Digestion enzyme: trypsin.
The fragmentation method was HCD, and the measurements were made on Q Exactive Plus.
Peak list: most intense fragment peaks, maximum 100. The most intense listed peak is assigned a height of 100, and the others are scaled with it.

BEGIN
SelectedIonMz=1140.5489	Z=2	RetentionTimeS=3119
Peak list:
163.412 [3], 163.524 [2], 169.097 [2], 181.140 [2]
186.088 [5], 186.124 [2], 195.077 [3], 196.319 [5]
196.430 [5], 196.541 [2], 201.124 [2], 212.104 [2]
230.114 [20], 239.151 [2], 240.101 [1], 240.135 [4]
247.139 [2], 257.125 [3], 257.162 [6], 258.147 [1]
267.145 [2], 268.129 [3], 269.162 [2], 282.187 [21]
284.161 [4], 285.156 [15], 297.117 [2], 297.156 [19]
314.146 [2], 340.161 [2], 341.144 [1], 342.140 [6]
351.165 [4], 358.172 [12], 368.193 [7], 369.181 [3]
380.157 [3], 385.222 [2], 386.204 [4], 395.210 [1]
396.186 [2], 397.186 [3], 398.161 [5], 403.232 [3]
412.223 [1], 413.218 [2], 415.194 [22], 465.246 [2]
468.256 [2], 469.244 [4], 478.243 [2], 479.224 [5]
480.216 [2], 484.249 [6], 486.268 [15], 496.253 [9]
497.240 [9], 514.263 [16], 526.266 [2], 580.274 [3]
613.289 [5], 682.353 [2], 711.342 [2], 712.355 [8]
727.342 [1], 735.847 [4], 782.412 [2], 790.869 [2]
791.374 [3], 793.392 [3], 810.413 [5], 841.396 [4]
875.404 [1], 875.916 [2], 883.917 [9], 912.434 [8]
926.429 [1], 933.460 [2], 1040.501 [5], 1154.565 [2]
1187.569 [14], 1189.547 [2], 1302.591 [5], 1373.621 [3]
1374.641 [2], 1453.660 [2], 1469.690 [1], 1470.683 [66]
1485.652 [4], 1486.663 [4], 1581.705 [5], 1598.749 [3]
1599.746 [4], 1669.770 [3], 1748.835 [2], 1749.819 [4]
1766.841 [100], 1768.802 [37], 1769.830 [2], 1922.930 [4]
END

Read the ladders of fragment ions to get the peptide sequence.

Precursor: m/z 1140.5489; charge: 2+; neutral mass: 2279.083 Da.

y ladder as read from the C-terminus, with water plus a proton (19.018) as the base:
y1 181.140: +162.122 = R(+6.02)
y2 282.187: +101.047 = T
y4 484.249: +202.062 = a gap that fits A + M, or C + V, or D + S (order open)
y5 613.289: +129.040 = E
y6 712.355: +99.066 = V
y7 841.396: +129.041 = E
y8 912.434: +71.038 = A
y9 1040.501: +128.067 = Q
y10 1187.569: +147.068 = F
y11 1302.591: +115.022 = D
y12 1373.621: +71.030 = A
y13 1470.683: +97.062 = P
y14 1598.749: +128.066 = Q
y15 1669.770: +71.021 = A
y16 1766.841: +97.071 = P
y(n) 1922.930: +156.089 = a gap that fits R, or G + V (order open)
Step from the final y ion to the whole peptide (MH+): 357.16 = an open gap

b series, read from the N-terminus, starting from a proton (1.007):
b2 230.114: +229.107 = a gap that fits Q + T (order open)
b3 358.172: +128.058 = Q
b4 415.194: +57.022 = G
b5 514.263: +99.069 = V
b7 682.353: +168.090 = a gap that fits A + P (order open)
b8 810.413: +128.060 = Q

From these steps alone: [229.107 Da]QGVPAQPADFQAEVE[202.062 Da]TR[Label:13C(6)].

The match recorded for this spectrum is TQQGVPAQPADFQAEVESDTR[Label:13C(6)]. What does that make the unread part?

TQ weighs 229.106, for the gap of 229.107.
SD weighs 202.059, for the gap of 202.062.
The whole peptide comes to 2279.076 Da, against 2279.083 measured.

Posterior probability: 99%
Peaks accounted for: 1766.841 is y16, 1470.683 is y13, 415.194 is b4, 282.187 is y2, 230.114 is b2, 297.156 is internal PAQ, 514.263 is b5, 285.156 is internal QGV, 486.268 is a5, 1187.569 is y10, 358.172 is b3, 497.240 is b5-NH3, 496.253 is b5-H2O, 883.917 is y16^2, 912.434 is y8, 712.355 is y6, 368.193 is internal AQPA, 484.249 is y4, 186.088 is internal QG, 613.289 is y5, 1040.501 is y9, 1302.591 is y11, 1581.705 is y14-NH3, 398.161 is b4-NH3, 810.413 is b8, 841.396 is y7, 1922.930 is y18, 1749.819 is y16-NH3, 735.847 is y13^2, 1599.746 is y14 13C, 257.125 is internal QQ, 1598.749 is y14, 397.186 is b4-H2O, 1669.770 is y15, 791.374 is y14-NH3^2, 793.392 is b8-NH3, 580.274 is internal PAQPAD, 1373.621 is y12, 782.412 is a8, 1453.660 is y13-NH3, 413.218 is internal QQGV, 169.097 is internal PA, 682.353 is b7, 790.869 is y14-H2O^2, 340.161 is b3-H2O, 212.104 is b2-H2O, 1748.835 is y16-H2O, 181.140 is y1, 933.460 is y17^2, 465.246 is internal PAQPA, 314.146 is internal QQG, 341.144 is b3-NH3, 875.404 is y16-NH3^2, 727.342 is y13-NH3^2